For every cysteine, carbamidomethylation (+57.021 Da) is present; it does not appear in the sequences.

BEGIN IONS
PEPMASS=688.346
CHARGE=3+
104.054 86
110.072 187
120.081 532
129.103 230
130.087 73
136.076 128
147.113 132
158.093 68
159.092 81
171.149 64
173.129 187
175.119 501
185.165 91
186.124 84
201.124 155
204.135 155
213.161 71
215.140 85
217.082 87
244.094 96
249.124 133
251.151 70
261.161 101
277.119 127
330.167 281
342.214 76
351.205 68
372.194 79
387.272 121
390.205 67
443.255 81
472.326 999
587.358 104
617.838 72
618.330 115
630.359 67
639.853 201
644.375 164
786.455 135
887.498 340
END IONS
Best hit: EFLVNEEDTVTVGQDIVR 90%
PTMs: none; Monoisotopic mass: 2062.0219 Da; Intensity explained: 33%; Bonds covered: 7 of 17; Protein match: dihydrolipoyllysine-residue succinyltransferase (NCU02438, Q7S3Y3); Residues: 96-113; Organism: Neurospora crassa; Order not fixed by the main ion series: E1-F2, V4-V10, V12-G13, Q14-D15, I16-V17
Fragment assignments:
imm(F)	120.08
y1-NH3	158.09
y1	175.12
a2	249.12
b2	277.12
b3-H2O	372.19
y3	387.27
b3	390.21
y5	630.36
y7	786.46
y8	887.50

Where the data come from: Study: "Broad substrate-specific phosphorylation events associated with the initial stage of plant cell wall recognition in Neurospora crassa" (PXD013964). The sample analysed here came from Neurospora crassa. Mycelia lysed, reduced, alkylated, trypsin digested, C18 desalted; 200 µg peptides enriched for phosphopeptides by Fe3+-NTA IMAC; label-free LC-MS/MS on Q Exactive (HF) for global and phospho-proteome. Proteolysis: trypsin.